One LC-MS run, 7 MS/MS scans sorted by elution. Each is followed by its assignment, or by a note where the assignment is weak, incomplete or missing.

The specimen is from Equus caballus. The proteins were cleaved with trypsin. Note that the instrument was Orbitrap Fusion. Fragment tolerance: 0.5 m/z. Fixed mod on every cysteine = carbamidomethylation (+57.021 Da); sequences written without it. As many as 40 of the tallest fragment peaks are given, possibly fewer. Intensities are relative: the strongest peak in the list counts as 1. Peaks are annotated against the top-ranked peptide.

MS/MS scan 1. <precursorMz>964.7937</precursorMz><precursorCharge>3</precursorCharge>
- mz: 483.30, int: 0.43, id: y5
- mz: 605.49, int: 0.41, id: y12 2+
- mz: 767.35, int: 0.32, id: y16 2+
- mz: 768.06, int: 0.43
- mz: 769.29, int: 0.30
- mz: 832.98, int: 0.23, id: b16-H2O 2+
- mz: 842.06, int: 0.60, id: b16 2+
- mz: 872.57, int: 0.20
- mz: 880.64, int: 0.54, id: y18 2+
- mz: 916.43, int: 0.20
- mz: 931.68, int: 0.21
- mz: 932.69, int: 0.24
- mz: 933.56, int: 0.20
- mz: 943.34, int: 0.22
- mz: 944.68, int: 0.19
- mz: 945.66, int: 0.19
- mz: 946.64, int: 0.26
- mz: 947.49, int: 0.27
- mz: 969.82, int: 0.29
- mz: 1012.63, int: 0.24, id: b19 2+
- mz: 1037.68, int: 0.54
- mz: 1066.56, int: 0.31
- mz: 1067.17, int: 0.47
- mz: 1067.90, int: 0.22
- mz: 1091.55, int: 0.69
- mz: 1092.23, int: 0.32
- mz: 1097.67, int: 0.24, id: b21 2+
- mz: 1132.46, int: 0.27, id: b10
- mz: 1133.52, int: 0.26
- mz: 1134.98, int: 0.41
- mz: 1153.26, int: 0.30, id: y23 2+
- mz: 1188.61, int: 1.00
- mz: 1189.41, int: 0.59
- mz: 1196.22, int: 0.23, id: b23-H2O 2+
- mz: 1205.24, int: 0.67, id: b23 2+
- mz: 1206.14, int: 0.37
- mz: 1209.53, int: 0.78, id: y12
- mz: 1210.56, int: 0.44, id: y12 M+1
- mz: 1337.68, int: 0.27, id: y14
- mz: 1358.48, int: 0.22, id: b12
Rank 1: EKAEEPM[+15.9949]ATEPEPVGAPEDVASQPPAAK as its M+1 isotope - 0.75; alternatively EKAEEP[+15.9949]MATEPEPVGAPEDVASQPPAAK as its M+1 isotope - 0.10
Protein match: Clustered mitochondria protein homolog (CLUH, A0A9L0RF78); Protein positions: 1469-1496; Protein's organism: Equus caballus

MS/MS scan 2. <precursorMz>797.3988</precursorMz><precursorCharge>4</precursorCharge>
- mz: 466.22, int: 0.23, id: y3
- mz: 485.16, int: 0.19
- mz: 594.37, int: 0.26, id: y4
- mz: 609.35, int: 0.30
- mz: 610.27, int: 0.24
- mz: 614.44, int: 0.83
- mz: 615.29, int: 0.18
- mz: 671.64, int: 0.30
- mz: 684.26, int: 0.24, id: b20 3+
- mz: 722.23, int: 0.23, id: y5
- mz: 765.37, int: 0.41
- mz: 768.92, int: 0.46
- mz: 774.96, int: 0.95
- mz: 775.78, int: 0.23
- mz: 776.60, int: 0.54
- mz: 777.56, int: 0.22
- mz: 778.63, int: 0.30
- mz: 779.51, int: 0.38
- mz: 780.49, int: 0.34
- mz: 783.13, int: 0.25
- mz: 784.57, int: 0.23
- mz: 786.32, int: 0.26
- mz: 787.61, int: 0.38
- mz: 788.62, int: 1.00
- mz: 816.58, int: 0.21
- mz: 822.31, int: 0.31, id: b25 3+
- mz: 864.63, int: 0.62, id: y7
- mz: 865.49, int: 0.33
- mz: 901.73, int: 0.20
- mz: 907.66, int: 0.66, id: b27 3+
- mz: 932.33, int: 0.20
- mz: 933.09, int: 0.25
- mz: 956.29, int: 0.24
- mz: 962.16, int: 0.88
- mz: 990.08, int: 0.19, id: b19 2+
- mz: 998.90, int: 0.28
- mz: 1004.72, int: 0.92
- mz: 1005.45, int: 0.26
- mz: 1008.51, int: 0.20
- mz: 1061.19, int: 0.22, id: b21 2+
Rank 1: RQGGQAGPLQKEELQSGVDAANSAAQQYQR as its M+1 isotope - 0.90
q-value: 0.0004; Protein match: Ras GTPase-activating-like protein IQGAP1 (IQGAP1, A0A3Q2HXB2); Protein positions: 550-579; Protein's organism: Equus caballus; Stretches of unproven order: R1-D19, N22-S23, Y28-R30

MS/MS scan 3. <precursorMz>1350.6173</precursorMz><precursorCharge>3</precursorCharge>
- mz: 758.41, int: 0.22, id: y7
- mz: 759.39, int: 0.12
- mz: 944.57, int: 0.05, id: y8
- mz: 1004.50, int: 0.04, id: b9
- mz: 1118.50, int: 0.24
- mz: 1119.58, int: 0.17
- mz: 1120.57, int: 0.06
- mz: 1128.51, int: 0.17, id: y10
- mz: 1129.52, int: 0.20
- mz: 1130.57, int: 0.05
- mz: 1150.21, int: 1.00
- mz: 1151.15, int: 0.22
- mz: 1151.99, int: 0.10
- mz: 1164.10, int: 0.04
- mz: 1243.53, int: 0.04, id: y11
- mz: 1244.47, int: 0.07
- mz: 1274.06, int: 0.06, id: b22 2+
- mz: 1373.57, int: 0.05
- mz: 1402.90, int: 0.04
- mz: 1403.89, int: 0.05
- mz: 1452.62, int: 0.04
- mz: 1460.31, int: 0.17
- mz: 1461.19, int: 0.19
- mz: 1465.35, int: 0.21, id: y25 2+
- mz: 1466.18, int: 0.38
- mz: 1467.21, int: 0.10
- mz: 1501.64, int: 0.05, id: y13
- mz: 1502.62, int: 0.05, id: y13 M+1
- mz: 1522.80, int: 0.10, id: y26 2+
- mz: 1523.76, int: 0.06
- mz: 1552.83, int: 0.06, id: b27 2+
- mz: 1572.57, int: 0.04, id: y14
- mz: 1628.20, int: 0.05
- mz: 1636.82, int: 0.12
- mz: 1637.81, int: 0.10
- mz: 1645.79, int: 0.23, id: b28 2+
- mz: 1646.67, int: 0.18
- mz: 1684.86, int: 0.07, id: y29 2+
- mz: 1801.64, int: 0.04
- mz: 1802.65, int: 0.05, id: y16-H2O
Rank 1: IVQHTTPNLN[+0.9840]PPSYEYDQEM[+15.9949]TAEEDPSWPSTALNR as its M+2 isotope - 0.55; alternatively IVQHTTPNLNPPSYEYDQEM[+15.9949]TAEEDPSWPSTALNR as its M+3 isotope - 0.10; alternatively IVQHTTPNLNPPSYEYDQ[+0.9840]EM[+15.9949]TAEEDPSWPSTALNR as its M+2 isotope - 0.10; alternatively IVQHTTPN[+0.9840]LNPPSYEYDQEM[+15.9949]TAEEDPSWPSTALNR as its M+2 isotope - 0.05
Protein match: Lactase/phlorizin hydrolase (LCT, F7A389); Protein positions: 1215-1249; Protein's organism: Equus caballus

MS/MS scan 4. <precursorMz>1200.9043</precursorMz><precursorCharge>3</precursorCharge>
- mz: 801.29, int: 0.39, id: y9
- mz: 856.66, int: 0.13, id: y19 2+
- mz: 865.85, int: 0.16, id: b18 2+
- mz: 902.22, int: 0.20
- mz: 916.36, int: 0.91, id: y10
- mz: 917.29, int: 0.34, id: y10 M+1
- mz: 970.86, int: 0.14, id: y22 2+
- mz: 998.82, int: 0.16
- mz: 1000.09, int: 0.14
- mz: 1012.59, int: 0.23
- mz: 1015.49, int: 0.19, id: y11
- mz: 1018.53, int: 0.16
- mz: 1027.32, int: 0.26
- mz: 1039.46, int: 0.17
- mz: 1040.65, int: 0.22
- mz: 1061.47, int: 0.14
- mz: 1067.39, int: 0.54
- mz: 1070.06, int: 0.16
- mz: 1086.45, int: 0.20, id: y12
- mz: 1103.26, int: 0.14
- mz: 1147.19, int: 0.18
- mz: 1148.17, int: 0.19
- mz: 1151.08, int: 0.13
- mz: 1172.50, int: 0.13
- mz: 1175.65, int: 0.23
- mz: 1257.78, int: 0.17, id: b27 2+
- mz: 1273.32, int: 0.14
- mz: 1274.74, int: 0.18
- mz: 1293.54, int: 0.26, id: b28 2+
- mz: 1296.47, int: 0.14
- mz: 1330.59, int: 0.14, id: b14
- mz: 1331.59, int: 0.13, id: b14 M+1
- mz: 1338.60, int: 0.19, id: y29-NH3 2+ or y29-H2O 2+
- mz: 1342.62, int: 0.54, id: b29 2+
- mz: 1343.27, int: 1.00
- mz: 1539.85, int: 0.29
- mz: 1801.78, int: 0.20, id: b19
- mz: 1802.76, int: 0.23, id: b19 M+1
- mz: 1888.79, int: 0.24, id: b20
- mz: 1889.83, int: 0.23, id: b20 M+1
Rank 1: SPTVAGPEPAPVQVAEEAASPAAEEGAAVDPGSDGSPGK as its M+1 isotope - 0.90
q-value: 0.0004; Protein match: Alpha-adducin (ADD1, A0A3Q2H191); Protein positions: 740-778; Protein's organism: Equus caballus; Stretches of unproven order: S1-V14, A15-E17, P21-A27, P31-K39

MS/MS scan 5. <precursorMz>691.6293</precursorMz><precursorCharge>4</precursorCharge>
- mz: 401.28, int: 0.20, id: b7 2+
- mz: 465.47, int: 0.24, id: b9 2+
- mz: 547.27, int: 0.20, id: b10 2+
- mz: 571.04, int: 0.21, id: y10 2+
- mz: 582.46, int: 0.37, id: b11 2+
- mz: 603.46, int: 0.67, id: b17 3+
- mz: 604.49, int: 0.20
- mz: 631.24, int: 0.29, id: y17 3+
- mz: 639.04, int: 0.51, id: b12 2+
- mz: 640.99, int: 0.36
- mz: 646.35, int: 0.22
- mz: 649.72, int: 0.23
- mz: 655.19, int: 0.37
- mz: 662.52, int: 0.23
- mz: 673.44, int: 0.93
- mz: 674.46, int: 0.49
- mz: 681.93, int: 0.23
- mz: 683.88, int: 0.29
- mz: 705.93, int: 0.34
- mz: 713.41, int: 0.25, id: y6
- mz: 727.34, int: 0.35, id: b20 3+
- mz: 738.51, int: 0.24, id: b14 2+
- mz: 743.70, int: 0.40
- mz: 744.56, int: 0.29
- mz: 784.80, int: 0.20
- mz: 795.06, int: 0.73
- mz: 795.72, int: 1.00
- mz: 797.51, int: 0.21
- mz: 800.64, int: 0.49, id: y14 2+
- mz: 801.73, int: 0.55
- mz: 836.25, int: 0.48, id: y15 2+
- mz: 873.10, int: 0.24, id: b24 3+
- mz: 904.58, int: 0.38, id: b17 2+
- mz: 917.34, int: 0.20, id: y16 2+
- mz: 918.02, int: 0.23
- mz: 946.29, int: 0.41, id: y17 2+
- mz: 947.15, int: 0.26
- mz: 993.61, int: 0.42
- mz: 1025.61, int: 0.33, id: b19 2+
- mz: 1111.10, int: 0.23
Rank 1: RPYTVAIAGYALAQM[+15.9949]GKLEEPLLNK as its M+1 isotope - 0.99
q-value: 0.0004; Protein match: Complement C3 (C3, F7BTW7); Protein positions: 1184-1208; Protein's organism: Equus caballus; Stretches of unproven order: R1-I7, A13-Q14, G16-K17, L18-E19, P21-N24

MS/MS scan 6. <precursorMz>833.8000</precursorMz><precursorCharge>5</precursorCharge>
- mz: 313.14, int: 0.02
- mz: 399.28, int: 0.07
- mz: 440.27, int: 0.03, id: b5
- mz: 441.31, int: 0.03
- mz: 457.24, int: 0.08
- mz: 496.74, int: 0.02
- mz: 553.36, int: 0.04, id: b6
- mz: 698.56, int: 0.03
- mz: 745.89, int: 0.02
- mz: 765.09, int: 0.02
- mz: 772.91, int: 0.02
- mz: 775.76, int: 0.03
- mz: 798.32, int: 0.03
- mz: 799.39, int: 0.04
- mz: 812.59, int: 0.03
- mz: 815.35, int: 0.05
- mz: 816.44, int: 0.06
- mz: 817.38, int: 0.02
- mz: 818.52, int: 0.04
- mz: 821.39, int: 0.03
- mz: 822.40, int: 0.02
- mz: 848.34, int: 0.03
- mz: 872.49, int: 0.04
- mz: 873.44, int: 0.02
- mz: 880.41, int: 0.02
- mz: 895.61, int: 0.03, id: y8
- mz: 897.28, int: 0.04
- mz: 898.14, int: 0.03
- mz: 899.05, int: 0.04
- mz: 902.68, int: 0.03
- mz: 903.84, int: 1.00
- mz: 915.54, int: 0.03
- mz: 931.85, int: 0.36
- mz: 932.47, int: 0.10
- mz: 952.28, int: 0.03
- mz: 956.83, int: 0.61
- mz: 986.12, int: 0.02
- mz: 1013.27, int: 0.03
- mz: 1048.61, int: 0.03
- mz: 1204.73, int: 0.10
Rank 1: LGGIVLPNDGQCHLENDVYTM[+15.9949]SHYYDYPSIAHLVQK as its M+2 isotope - 0.35; alternatively LGGIVLP[+15.9949]NDGQCHLENDVYTMSHYYDYPSIAHLVQK as its M+2 isotope - 0.20

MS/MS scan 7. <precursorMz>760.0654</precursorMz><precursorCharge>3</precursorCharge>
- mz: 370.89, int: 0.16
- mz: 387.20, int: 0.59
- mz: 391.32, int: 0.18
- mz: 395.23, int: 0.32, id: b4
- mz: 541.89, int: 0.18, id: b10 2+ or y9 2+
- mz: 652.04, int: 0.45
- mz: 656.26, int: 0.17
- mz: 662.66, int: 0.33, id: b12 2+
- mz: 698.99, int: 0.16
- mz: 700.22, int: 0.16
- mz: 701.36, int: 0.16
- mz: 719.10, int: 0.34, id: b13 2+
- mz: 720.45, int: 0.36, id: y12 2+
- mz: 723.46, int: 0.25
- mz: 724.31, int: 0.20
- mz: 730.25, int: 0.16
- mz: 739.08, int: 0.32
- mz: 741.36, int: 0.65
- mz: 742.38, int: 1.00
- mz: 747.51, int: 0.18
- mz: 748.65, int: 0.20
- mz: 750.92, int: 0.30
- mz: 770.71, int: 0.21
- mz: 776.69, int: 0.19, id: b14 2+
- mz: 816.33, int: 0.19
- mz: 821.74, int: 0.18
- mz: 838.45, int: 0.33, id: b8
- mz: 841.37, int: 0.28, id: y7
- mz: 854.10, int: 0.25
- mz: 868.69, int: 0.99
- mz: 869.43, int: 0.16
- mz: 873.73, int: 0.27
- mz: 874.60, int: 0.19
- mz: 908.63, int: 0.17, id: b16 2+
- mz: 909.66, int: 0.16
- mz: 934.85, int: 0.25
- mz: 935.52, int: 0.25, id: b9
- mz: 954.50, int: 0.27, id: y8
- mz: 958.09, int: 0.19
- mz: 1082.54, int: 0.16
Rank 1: IPALLTTQPM[+15.9949]LQLDYTATDR as its M+1 isotope - 0.80; alternatively IPALLTTQP[+15.9949]MLQLDYTATDR as its M+1 isotope - 0.10
Protein match: Fatty acid synthase (FASN, F7DDN1); Protein positions: 1338-1357; Protein's organism: Equus caballus